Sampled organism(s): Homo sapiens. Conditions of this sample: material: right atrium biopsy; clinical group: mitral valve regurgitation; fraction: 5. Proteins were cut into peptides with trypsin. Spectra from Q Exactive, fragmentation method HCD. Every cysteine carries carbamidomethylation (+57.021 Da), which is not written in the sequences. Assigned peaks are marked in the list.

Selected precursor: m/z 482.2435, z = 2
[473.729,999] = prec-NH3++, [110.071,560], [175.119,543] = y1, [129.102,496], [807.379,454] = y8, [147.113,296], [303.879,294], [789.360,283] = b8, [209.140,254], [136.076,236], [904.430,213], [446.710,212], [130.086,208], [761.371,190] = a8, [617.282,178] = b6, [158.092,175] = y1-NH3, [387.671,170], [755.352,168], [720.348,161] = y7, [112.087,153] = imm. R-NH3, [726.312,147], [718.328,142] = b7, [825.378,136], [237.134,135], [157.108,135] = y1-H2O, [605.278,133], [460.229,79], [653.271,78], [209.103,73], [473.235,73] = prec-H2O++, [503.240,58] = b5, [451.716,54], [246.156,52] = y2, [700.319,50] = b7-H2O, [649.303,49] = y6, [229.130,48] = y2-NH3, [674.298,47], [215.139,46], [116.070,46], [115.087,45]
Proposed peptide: RSAGMNTAR
Confidence: high, 99%
Modifications: none
Molecular formula: C36H66N16O13S
Mass error: +0.9 ppm
Explained intensity: 48%
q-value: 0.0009
Protein match: Tryptophan--tRNA ligase, mitochondrial (WARS2, Q9UGM6)
Location: 293-301
Measured neutral mass: 962.472 Da